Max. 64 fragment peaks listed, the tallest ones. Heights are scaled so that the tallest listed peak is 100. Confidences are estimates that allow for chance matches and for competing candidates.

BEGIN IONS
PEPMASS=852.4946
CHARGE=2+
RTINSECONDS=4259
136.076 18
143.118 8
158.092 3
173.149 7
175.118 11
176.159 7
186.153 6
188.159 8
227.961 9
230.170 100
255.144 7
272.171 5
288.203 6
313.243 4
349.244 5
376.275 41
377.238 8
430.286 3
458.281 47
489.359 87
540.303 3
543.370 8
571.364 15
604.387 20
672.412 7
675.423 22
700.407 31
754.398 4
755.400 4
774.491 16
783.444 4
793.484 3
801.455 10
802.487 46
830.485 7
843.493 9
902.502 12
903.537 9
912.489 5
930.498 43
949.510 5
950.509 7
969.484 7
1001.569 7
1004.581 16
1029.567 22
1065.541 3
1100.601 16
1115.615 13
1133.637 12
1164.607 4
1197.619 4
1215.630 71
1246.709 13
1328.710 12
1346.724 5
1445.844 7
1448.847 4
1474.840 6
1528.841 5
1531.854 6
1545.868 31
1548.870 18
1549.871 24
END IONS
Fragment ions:
m/z 376.28: y1 +K(tmt)
m/z 489.36: y2 +L
m/z 604.39: y3 +D
m/z 675.42: y4 +A
m/z 774.49: y5 +V
m/z 903.54: y6 +E
m/z 1004.58: y7 +T
m/z 1246.71: y9 +IE
m/z 458.28: b1 +(tmt)-K(succ)
m/z 571.36: b2 +I
m/z 700.41: b3 +E
m/z 801.46: b4 +T
m/z 930.50: b5 +E
m/z 1029.57: b6 +V
m/z 1100.60: b7 +A
m/z 1215.63: b8 +D
m/z 1328.71: b9 +L
m/z 1115.62: y8-H2O
m/z 783.44: b4-H2O
m/z 912.49: b5-H2O
m/z 1197.62: b8-H2O
m/z 430.29: a1
m/z 543.37: a2
m/z 672.41: a3
m/z 902.50: a5
m/z 1001.57: a6
m/z 843.49: precursor-H2O 2+
m/z 230.17: whole tag
Hits:
  (tmt)-K(succ)IETEVADLK(tmt) (90%)
Calculated monoisotopic mass: 1702.9759 Da; Precursor mass error: -0.7 ppm; Share of listed intensity explained: 67%; Cleavages seen: 9 of 9; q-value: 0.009; Measured neutral mass: 1702.975 Da; Stretches of unproven order: none

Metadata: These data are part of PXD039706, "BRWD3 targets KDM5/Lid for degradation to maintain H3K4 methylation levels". Organism of origin: Drosophila melanogaster. Sample details: material: embryos; time: 18-24 h after egg laying; extract: anti-HA immunoprecipitation; mixed conditions: BRWD3-HA IP and Oregon-R control IP, 3 replicates each. enzyme=trypsin. Fragment spectra were generated by HCD and measured on Orbitrap Fusion.